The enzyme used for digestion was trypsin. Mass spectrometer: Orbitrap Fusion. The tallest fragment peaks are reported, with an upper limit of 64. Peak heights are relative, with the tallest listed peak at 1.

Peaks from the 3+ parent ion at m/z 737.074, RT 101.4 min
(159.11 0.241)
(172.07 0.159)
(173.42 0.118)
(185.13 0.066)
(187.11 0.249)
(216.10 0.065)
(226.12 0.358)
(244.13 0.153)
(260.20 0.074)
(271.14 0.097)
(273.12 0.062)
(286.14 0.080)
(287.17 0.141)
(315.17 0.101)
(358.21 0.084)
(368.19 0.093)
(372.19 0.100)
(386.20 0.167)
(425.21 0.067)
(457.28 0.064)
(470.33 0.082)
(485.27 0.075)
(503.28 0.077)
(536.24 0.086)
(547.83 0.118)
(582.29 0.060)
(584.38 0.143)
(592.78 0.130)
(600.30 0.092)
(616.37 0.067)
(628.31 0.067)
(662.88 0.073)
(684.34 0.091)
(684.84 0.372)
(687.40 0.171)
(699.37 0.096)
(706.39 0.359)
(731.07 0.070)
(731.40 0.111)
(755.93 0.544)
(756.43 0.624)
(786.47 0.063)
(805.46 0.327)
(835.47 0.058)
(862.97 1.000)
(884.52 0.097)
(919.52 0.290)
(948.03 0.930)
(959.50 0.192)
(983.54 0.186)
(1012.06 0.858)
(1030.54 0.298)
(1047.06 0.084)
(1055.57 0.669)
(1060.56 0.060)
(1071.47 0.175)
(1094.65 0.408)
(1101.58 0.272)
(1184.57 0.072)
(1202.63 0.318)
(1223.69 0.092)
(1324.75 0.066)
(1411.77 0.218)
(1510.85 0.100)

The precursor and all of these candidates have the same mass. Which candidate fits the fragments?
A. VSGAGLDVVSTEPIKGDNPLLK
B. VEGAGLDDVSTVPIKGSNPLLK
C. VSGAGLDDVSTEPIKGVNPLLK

Answer A: VSGAGLDVVSTEPIKGDNPLLK. b and y ions that find a matching peak: 28 for A, 5 for B and 16 for C.

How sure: confident
Ions assigned: y2 260.20; y4 470.33; y5 584.38; y7 756.43; y8 884.52; y10 1094.65; y10^2 547.83; y11 1223.69; y12 1324.75; y12^2 662.88; y13 1411.77; y13^2 706.39; y14 1510.85; y14^2 755.93; y15^2 805.46; y16^2 862.97; y17^2 919.52; y18^2 948.03; y19^2 983.54; y20^2 1012.06; y21^2 1055.57; b2 187.11; b3 244.13; b4 315.17; b5 372.19; b6 485.27; b7 600.30; b8 699.37; y21-17^2 1047.06; b3-18 226.12; b7-18 582.29; a2 159.11; a4 287.17; a6 457.28; precursor-18^3 731.07; precursor-17^3 731.40; internal SGA 216.10; internal SGAG 273.12; internal GLD 286.14